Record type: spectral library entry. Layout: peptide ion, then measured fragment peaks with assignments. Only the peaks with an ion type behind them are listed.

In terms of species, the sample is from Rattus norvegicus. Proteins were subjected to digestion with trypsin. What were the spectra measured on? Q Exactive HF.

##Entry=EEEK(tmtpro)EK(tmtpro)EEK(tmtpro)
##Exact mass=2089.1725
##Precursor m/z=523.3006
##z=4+
# mz | int | label
226.164 | 2.8 | y1^2
231.098 | 23.0 | a2
241.082 | 43.6 | b2-H2O
259.092 | 18.6 | b2
305.215 | 100.0 | intact tag
370.125 | 9.0 | b3-H2O
451.320 | 48.8 | y1
562.353 | 10.0 | y2-H2O
580.363 | 46.3 | y2
709.406 | 52.3 | y3
802.428 | 27.1 | b4-H2O
931.470 | 5.8 | b5-H2O
994.654 | 8.5 | int(K(tmtpro)EK(tmtpro))
1123.697 | 72.9 | y4-H2O
1141.707 | 38.8 | y4
1252.739 | 19.7 | y5-H2O
1270.751 | 31.1 | y5
1363.772 | 11.5 | b6-H2O
1381.780 | 27.5 | b6
1703.052 | 20.8 | y6
1832.093 | 13.1 | y7
END
Certainty: confident, 99%

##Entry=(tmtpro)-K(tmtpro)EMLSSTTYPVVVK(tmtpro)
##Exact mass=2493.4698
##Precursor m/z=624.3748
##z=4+
# mz | int | label
136.076 | 66.0 | immonium Y
169.133 | 20.8 | int(PV-CO)
197.128 | 22.3 | int(PV)
265.119 | 5.3 | int(TY)
296.197 | 7.7 | int(PVV)
305.214 | 10.0 | intact tag
451.320 | 63.2 | y1
550.388 | 48.8 | y2
649.457 | 38.7 | y3
748.525 | 9.9 | y4
845.578 | 19.9 | y5
866.559 | 6.9 | b2
997.599 | 16.5 | b3
1110.683 | 26.6 | b4
1179.706 | 7.6 | b5-H2O
1197.716 | 19.0 | b5
1266.737 | 10.7 | b6-H2O
1284.749 | 19.3 | b6
1367.785 | 28.1 | b7-H2O
1385.797 | 23.3 | b7
1458.850 | 8.8 | a8
1468.833 | 100.0 | b8-H2O
1486.844 | 52.7 | b8
1621.912 | 14.1 | a9
1631.896 | 26.4 | b9-H2O
1649.907 | 22.3 | b9
1746.965 | 5.8 | b10
END
Certainty: confident, 99%